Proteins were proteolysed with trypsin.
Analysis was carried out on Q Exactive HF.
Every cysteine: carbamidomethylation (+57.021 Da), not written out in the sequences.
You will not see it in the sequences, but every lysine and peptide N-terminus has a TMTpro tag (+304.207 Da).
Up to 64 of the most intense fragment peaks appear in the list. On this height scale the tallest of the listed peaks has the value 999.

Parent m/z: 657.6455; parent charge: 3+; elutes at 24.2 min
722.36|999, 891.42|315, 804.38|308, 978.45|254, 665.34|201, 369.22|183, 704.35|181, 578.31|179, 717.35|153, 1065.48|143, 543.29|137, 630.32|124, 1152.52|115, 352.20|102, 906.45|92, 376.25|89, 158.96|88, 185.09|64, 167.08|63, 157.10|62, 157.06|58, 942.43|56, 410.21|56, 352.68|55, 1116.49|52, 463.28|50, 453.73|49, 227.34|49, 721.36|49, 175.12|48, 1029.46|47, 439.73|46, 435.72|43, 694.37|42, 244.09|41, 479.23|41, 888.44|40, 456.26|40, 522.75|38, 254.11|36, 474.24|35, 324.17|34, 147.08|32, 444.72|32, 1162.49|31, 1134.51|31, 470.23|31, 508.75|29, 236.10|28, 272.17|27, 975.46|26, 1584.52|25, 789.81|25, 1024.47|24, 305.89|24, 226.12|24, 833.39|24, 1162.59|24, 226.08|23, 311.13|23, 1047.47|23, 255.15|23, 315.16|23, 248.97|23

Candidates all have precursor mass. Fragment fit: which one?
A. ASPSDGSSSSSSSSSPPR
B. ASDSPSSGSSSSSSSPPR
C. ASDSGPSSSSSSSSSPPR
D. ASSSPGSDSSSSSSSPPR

C, which is ASDSGPSSSSSSSSSPPR. Count of matched b and y ions: 15 for A, 14 for B, 18 for C and 12 for D.

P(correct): 99%
Identified fragments:
int. PS-CO: 157.10
int. PS-H2O: 167.08
y1: 175.12
int. PS: 185.09
y2-NH3: 255.15
y2: 272.17
y3-NH3: 352.20
y3: 369.22
b1: 376.25
y4: 456.26
b2: 463.28
y5: 543.29
b3: 578.31
y6: 630.32
b4: 665.34
a5: 694.37
b5-H2O: 704.35
y7: 717.35
b5: 722.36
y8: 804.38
b7-H2O: 888.44
y9: 891.42
b7: 906.45
b8-H2O: 975.46
y10: 978.45
y11-H2O: 1047.47
y11: 1065.48
y12-H2O: 1134.51
y12: 1152.52